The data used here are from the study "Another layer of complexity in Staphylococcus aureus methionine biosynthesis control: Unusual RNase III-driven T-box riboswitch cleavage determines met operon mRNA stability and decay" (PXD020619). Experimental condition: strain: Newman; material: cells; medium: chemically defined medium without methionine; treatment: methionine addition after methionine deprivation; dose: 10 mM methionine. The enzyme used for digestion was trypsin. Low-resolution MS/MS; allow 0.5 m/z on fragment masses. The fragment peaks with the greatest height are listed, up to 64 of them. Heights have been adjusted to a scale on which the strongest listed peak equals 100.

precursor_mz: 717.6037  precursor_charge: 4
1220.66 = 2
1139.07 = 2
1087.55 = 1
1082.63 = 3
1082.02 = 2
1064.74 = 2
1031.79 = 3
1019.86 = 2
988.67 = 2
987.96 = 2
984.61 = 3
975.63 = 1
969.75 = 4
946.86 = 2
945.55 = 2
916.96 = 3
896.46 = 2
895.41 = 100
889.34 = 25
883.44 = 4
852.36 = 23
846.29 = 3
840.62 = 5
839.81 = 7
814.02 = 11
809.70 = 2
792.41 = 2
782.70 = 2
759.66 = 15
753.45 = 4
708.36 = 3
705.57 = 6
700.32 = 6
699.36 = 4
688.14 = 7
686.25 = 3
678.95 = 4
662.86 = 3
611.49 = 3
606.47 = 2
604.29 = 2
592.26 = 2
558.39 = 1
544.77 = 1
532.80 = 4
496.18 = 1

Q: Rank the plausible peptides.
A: AIEDYLTSEVYHLDKDTTSQINSPK
Match confidence: 0.99

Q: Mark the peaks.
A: 895.41: y23+++ | 889.34: b15++ or y23-H2O+++ | 852.36: y22+++ | 814.02: y21+++ | 686.25: y6+ | 1031.79: y18++ | 792.41: y14++ | 946.86: b16++